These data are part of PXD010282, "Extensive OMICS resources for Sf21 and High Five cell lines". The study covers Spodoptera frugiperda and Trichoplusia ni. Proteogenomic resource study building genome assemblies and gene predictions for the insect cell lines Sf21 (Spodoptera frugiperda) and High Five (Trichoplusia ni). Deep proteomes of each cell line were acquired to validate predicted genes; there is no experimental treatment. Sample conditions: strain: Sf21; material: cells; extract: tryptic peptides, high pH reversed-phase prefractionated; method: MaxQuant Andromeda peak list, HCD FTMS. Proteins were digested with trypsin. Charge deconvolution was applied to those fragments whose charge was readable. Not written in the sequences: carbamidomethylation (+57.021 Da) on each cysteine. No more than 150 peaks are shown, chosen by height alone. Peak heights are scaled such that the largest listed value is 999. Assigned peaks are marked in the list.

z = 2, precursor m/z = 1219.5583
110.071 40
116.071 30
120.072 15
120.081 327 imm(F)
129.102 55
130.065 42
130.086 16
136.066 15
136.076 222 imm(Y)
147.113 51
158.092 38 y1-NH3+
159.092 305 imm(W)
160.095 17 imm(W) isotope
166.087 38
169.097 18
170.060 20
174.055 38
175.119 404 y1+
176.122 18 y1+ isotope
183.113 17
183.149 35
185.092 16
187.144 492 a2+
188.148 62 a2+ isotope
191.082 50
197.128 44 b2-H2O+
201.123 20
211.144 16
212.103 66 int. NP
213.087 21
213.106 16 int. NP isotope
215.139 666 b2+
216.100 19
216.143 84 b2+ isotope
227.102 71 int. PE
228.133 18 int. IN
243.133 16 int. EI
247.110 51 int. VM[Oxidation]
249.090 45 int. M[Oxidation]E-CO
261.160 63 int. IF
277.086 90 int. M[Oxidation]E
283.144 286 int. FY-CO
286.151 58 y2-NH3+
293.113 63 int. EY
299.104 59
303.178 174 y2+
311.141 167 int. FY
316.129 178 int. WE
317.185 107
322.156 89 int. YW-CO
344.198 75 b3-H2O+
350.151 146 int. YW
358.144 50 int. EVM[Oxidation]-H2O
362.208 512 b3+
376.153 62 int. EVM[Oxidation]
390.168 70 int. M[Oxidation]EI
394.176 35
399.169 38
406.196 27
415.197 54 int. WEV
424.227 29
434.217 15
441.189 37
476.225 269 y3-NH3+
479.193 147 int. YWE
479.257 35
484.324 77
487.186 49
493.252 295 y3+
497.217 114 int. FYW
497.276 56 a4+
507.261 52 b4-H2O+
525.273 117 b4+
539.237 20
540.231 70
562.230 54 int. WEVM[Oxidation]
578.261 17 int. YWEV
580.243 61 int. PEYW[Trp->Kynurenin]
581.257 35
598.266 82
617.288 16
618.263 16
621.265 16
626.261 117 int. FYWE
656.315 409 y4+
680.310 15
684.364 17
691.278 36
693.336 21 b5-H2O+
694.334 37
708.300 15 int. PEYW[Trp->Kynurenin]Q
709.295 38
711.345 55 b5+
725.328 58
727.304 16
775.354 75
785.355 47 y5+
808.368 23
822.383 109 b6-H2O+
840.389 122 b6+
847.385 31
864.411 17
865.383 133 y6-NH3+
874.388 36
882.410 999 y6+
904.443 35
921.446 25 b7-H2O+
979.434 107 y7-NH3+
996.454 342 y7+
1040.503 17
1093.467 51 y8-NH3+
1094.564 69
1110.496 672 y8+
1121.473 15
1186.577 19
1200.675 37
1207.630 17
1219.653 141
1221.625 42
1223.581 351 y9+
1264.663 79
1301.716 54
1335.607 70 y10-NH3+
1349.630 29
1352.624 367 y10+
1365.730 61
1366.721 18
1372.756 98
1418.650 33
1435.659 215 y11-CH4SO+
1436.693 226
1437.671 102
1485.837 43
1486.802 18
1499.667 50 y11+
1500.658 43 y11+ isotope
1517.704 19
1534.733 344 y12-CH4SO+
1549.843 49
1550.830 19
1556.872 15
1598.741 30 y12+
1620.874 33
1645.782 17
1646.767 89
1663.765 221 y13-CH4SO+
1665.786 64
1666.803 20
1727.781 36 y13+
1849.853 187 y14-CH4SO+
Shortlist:
1. TIFYWEVM[Oxidation]EINNPEYW[Trp->Kynurenin]QR 90%
Modifications: oxidation on M8 and oxidation to kynurenine on W16
Formula: C113H156N26O33S
Mass error: -1.2 ppm
Measured neutral mass: 2437.102 Da
Residues whose order the peaks leave open: T1-I2